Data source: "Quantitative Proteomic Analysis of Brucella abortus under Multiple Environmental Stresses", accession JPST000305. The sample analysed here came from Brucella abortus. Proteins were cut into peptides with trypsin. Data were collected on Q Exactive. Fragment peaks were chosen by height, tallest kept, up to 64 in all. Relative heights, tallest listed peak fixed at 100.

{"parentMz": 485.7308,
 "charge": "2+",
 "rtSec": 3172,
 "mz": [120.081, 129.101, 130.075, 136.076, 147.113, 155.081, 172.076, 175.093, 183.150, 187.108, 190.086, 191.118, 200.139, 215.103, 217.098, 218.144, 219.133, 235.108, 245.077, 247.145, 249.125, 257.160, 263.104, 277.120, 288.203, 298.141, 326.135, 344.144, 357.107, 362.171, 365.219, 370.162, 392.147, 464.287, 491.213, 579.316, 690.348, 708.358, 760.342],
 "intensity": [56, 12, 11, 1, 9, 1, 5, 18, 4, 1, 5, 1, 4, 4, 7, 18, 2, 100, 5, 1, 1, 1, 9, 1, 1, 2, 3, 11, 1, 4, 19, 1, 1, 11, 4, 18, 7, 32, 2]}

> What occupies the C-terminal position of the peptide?
K, that is, lysine.

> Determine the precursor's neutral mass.
By the relation M = (m/z − 1.00728) × 2, M is 969.447 Da.

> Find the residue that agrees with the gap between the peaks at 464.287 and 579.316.
Gap of 115.029 observed, consistent with residue mass 115.027 for aspartate (D).

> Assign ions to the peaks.
147.11 is y1+; 365.22 is y3+; 464.29 is y4+; 579.32 is y5+; 708.36 is y6+; 263.10 is b2+; 392.15 is b3+; 129.10 is y1-H2O+; 200.14 is y2-H2O+; 690.35 is y6-H2O+; 235.11 is a2+; 187.11 is int(DV-CO); 215.10 is int(DV); 245.08 is int(ED); 247.15 is int(VF); 249.13 is int(FE-CO); 277.12 is int(FE); 326.14 is int(EDV-H2O); 344.14 is int(EDV); 362.17 is int(DVF); 491.21 is int(FEDV); 120.08 is F immonium

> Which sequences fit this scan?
{"DFEDVFAK": 0.99}

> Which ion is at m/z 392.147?
The peak at m/z 392.147 belongs to b3+, i.e. the first 3 residues (DFE), charge 1+.

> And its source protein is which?
Glutamyl-tRNA(Gln) amidotransferase subunit A (gatA, Q577Z3), residues 392 to 399.

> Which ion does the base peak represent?
For m/z 235.108, the assignment is a2+: the first 2 residues (DF), charge 1+, minus CO.

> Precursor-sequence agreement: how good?
The error is +2.8 ppm, given a calculated m/z of 485.7295.